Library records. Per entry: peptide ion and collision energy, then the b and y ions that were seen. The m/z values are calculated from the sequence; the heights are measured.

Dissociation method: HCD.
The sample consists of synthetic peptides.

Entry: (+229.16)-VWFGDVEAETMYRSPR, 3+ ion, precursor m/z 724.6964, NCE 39
mz[175.119] = 39 "y1"
mz[272.172] = 20 "y2"
mz[329.239] = 65 "b1"
mz[339.688] = 6 "y5^2+"
mz[359.204] = 26 "y3"
mz[405.208] = 3 "y6^2+"
mz[455.732] = 38 "y7^2+"
mz[515.318] = 32 "b2"
mz[520.253] = 6 "y8^2+"
mz[555.772] = 48 "y9^2+"
mz[620.293] = 5 "y10^2+"
mz[662.386] = 17 "b3"
mz[669.827] = 79 "y11^2+"
mz[678.368] = 5 "y5"
mz[719.408] = 14 "b4"
mz[727.341] = 4 "y12^2+"
mz[755.851] = 9 "y13^2+"
mz[834.435] = 100 "b5"
mz[910.456] = 4 "y7"
mz[922.425] = 26 "y15^2+"
mz[933.503] = 16 "b6"
mz[999.485] = 4 "b15^2+"
mz[1062.546] = 18 "b7"
mz[1110.536] = 5 "y9"
mz[1133.583] = 6 "b8"
mz[1262.625] = 5 "b9"
mz[1494.714] = 3 "b11"

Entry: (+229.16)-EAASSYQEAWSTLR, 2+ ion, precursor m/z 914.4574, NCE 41
mz[175.119] = 89 "y1"
mz[288.203] = 19 "y2"
mz[359.213] = 100 "b1"
mz[389.251] = 10 "y3"
mz[430.250] = 63 "b2"
mz[476.283] = 14 "y4"
mz[501.287] = 45 "b3"
mz[588.319] = 40 "b4"
mz[662.362] = 9 "y5"
mz[675.351] = 66 "b5"
mz[733.399] = 36 "y6"
mz[838.414] = 33 "b6"
mz[862.442] = 8 "y7"
mz[966.473] = 29 "b7"
mz[990.500] = 7 "y8"
mz[1095.516] = 28 "b8"
mz[1153.564] = 9 "y9"
mz[1166.553] = 18 "b9"
mz[1240.596] = 7 "y10"
mz[1327.628] = 9 "y11"
mz[1398.665] = 8 "y12"
mz[1469.702] = 13 "y13"

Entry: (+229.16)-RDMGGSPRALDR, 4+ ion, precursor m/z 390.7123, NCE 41
mz[175.119] = 100 "y1"
mz[193.639] = 15 "b1^2+"
mz[243.145] = 1 "y6^3+"
mz[251.153] = 25 "b2^2+"
mz[290.146] = 13 "y2"
mz[316.673] = 2 "b3^2+"
mz[345.184] = 9 "b4^2+"
mz[362.861] = 12 "b8^3+"
mz[364.214] = 11 "y6^2+"
mz[373.694] = 21 "b5^2+"
mz[386.271] = 2 "b1"
mz[386.540] = 1 "b9^3+"
mz[407.730] = 2 "y7^2+"
mz[417.210] = 29 "b6^2+"
mz[436.241] = 5 "y8^2+"
mz[462.577] = 2 "b11^3+"
mz[464.752] = 21 "y9^2+"
mz[474.267] = 51 "y4"
mz[501.298] = 2 "b2"
mz[530.272] = 8 "y10^2+"
mz[579.306] = 2 "b9^2+"
mz[587.785] = 3 "y11^2+"
mz[693.362] = 1 "b11^2+"
mz[746.382] = 5 "b5"
mz[833.414] = 2 "b6"

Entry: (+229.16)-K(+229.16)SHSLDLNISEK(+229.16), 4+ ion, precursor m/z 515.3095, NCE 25
mz[296.679] = 6 "y3^2+"
mz[353.221] = 2 "y4^2+"
mz[376.226] = 6 "b6^3+"
mz[376.276] = 19 "y1"
mz[413.920] = 5 "b7^3+"
mz[449.779] = 1 "b4^2+"
mz[451.935] = 36 "b8^3+"
mz[489.629] = 9 "b9^3+"
mz[505.318] = 28 "y2"
mz[506.321] = 8 "b5^2+"
mz[518.640] = 6 "b10^3+"
mz[563.835] = 16 "b6^2+"
mz[592.350] = 55 "y3"
mz[620.377] = 16 "b7^2+"
mz[677.398] = 100 "b8^2+"
mz[705.434] = 5 "y4"
mz[733.940] = 13 "b9^2+"
mz[777.456] = 2 "b10^2+"
mz[819.477] = 1 "y5"

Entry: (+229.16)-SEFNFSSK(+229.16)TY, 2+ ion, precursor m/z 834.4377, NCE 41
mz[182.081] = 1 "y1"
mz[283.129] = 1 "y2"
mz[317.202] = 53 "b1"
mz[446.245] = 100 "b2"
mz[593.313] = 39 "b3"
mz[640.387] = 16 "y3"
mz[693.377] = 5 "b8^2+"
mz[707.356] = 66 "b4"
mz[727.419] = 19 "y4"
mz[743.901] = 2 "b9^2+"
mz[814.451] = 19 "y5"
mz[854.425] = 23 "b5"
mz[941.457] = 16 "b6"
mz[961.519] = 10 "y6"
mz[1028.489] = 9 "b7"
mz[1075.562] = 7 "y7"
mz[1222.631] = 5 "y8"
mz[1351.673] = 3 "y9"

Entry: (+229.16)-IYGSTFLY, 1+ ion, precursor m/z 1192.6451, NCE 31
mz[295.165] = 3 "y2"
mz[343.254] = 100 "b1"
mz[506.318] = 49 "b2"
mz[563.339] = 41 "b3"
mz[650.371] = 49 "b4"
mz[751.419] = 63 "b5"
mz[898.487] = 50 "b6"
mz[1011.571] = 17 "b7"

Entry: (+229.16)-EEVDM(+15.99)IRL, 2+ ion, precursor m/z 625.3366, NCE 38
mz[132.102] = 4 "y1"
mz[288.203] = 5 "y2"
mz[359.213] = 19 "b1"
mz[401.287] = 9 "y3"
mz[488.255] = 25 "b2"
mz[548.323] = 14 "y4"
mz[559.789] = 12 "b7^2+"
mz[587.324] = 16 "b3"
mz[702.351] = 100 "b4"
mz[762.418] = 3 "y6"
mz[849.386] = 14 "b5"
mz[962.470] = 3 "b6"

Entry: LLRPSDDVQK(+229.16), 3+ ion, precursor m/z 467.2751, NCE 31
mz[227.175] = 3 "b2"
mz[252.671] = 4 "y2^2+"
mz[302.205] = 1 "y3^2+"
mz[376.276] = 53 "y1"
mz[383.277] = 7 "b3"
mz[399.211] = 8 "b7^2+"
mz[448.745] = 4 "b8^2+"
mz[504.334] = 66 "y2"
mz[567.361] = 1 "b5"
mz[587.325] = 5 "y8^2+"
mz[603.403] = 2 "y3"
mz[643.867] = 3 "y9^2+"
mz[682.388] = 8 "b6"
mz[797.415] = 100 "b7"
mz[896.484] = 13 "b8"

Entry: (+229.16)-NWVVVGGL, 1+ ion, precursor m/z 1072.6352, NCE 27
mz[344.213] = 13 "b1"
mz[345.213] = 1 "y4"
mz[530.292] = 30 "b2"
mz[629.361] = 76 "b3"
mz[728.429] = 100 "b4"
mz[729.429] = 2 "y7"
mz[827.498] = 98 "b5"
mz[884.519] = 26 "b6"
mz[941.541] = 16 "b7"

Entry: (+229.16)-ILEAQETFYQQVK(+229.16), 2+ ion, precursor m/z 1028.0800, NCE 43
mz[343.254] = 100 "b1"
mz[376.276] = 59 "y1"
mz[456.338] = 52 "b2"
mz[475.344] = 27 "y2"
mz[585.381] = 78 "b3"
mz[603.403] = 14 "y3"
mz[656.418] = 31 "b4"
mz[731.461] = 10 "y4"
mz[784.477] = 24 "b5"
mz[894.525] = 8 "y5"
mz[913.519] = 20 "b6"
mz[1014.567] = 13 "b7"
mz[1041.593] = 2 "y6"
mz[1142.641] = 2 "y7"
mz[1161.635] = 4 "b8"
mz[1324.699] = 3 "b9"

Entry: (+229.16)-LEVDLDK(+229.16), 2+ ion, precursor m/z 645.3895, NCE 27
mz[343.254] = 37 "b1"
mz[376.276] = 100 "y1"
mz[472.297] = 34 "b2"
mz[491.303] = 9 "y2"
mz[571.365] = 18 "b3"
mz[604.387] = 59 "y3"
mz[686.392] = 62 "b4"
mz[719.414] = 21 "y4"
mz[799.476] = 6 "b5"
mz[818.482] = 22 "y5"
mz[914.503] = 57 "b6"
mz[947.525] = 18 "y6"

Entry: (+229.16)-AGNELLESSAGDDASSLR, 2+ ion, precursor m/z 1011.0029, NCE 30
mz[175.119] = 27 "y1"
mz[288.203] = 4 "y2"
mz[301.207] = 23 "b1"
mz[358.229] = 7 "b2"
mz[462.267] = 8 "y4"
mz[472.272] = 16 "b3"
mz[533.304] = 100 "y5"
mz[601.314] = 47 "b4"
mz[648.331] = 65 "y6"
mz[714.398] = 42 "b5"
mz[763.358] = 5 "y7"
mz[820.380] = 11 "y8"
mz[827.482] = 37 "b6"
mz[891.417] = 10 "y9"
mz[956.525] = 44 "b7"
mz[1043.557] = 18 "b8"
mz[1065.481] = 45 "y11"
mz[1130.589] = 13 "b9"
mz[1194.523] = 27 "y12"
mz[1201.626] = 10 "b10"
mz[1258.648] = 6 "b11"
mz[1307.607] = 29 "y13"
mz[1373.675] = 31 "b12"
mz[1420.691] = 23 "y14"
mz[1488.702] = 43 "b13"
mz[1549.734] = 7 "y15"
mz[1559.739] = 7 "b14"
mz[1646.771] = 7 "b15"
mz[1663.777] = 6 "y16"
mz[1720.798] = 18 "y17"
mz[1733.803] = 3 "b16"
mz[1846.887] = 12 "b17"